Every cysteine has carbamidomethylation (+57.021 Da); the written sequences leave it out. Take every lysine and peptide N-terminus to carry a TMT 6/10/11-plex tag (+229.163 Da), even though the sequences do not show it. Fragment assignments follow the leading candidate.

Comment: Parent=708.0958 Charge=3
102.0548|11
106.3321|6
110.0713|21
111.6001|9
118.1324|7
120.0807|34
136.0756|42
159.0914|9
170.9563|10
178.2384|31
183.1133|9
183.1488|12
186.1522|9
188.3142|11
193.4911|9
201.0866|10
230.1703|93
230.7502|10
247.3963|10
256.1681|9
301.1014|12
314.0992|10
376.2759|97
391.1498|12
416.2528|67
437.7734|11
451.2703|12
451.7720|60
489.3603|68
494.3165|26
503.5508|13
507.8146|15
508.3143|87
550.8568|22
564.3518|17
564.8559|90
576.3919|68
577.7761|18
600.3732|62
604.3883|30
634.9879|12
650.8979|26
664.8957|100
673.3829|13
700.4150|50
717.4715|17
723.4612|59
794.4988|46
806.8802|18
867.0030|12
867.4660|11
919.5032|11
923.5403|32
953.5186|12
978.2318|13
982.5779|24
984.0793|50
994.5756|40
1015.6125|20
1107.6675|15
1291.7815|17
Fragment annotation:
y1: 376.2759
y2: 489.3603
y3: 576.3919
y4: 723.4612
y5: 794.4988
y6: 923.5403
y7: 994.5756
y8: 1107.6675
y10: 1291.7815
b3(2+): 416.2528
b4(2+): 451.7720
b5: 1015.6125
b5(2+): 508.3143
b6(2+): 564.8559
b7(2+): 600.3732
b8(2+): 664.8957
b9(2+): 700.4150
internal-AE: 201.0866
imm E: 102.0548
imm F: 120.0807
cleaved tag: 230.1703
Best candidate: EKDALLAEAFSLK
Chance of being right: 99%
PTMs: only the fixed ones | Bonds covered: 10 of 12 | Source protein: Myosin XVIIIA (MYO18A, A0ABI8AK07) | Location: 1443-1455 | Precursor neutral mass: 2121.266 Da

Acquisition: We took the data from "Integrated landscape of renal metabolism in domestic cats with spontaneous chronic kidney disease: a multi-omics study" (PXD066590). Derived from Felis catus. Sample details: material: kidney medulla. Cleaved with trypsin. Run on Orbitrap Fusion Lumos.